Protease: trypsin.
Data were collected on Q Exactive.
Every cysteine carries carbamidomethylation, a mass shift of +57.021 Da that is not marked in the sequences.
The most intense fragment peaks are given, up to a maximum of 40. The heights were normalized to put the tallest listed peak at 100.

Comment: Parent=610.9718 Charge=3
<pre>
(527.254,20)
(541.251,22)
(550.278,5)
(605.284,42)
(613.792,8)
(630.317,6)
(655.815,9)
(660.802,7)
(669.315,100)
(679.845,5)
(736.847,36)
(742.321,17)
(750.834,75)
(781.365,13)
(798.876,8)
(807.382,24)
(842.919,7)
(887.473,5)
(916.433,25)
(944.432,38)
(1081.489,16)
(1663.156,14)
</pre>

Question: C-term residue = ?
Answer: Lysine, i.e. K.

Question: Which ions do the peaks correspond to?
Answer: b8 2+ at 541.251, b9 2+ at 605.284, b10-NH3 2+ at 660.802, b10 2+ at 669.315, b11-NH3 2+ at 742.321, b11 2+ at 750.834, b6 at 781.365, b12-NH3 2+ at 798.876, b12 2+ at 807.382, y7 at 887.473, a7 at 916.433, b7 at 944.432, b8 at 1081.489

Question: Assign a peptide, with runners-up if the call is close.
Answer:
#1 FYRAENYHQQYLAK: confident, 99%

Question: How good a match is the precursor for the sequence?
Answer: The m/z calculates to 610.9689, so the error is +4.7 ppm.